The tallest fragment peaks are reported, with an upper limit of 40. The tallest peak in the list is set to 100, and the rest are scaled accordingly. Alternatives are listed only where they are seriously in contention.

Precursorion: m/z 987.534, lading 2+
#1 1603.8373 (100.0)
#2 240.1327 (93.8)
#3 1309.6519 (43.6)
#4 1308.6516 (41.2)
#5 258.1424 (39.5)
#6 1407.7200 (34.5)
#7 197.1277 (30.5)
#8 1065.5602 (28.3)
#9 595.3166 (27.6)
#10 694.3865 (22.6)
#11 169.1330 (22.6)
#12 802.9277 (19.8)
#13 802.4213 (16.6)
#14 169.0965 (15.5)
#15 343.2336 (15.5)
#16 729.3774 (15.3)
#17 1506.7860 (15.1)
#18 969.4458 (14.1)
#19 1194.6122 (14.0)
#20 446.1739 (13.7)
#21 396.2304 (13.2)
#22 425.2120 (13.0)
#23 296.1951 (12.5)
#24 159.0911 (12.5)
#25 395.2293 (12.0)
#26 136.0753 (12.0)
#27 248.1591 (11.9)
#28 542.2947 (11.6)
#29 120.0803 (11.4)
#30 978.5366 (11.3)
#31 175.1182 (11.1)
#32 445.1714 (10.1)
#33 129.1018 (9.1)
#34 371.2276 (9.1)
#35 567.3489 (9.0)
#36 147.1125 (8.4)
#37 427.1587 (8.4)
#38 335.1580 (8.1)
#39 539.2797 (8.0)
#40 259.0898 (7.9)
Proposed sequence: VSALPVVNESGQVVGLYSR
Reliability: high, 99%
PTMs: none
Formula: C87H144N24O28
Monoisotopic mass: 1973.0582 Da
Bond coverage: 12 of 18
Protein: 5'-AMP-activated protein kinase subunit gamma-3 (Prkag3, Q8BGM7)
Protein's organism: Mus musculus
Identified fragments:
y15 1603.8373
b3-H2O 240.1327
y12+i 1309.6519
y12 1308.6516
b3 258.1424
y13 1407.7200
internal PV 197.1277
y10 1065.5602
y5 595.3166
y6 694.3865
internal PV-CO 169.1330
y15^2+i 802.9277
y15^2 802.4213
b2-H2O 169.0965
a4 343.2336
y14 1506.7860
y11 1194.6122
y3 425.2120
internal PVV 296.1951
Y immonium 136.0753
y9 978.5366
y1 175.1182
b4 371.2276
b6 567.3489
internal PVVNE 539.2797

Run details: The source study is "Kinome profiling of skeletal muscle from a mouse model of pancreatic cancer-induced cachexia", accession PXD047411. Sampled organism(s): Mus musculus. enzyme=trypsin. Mass spectrometer Q Exactive HF, fragmentation HCD.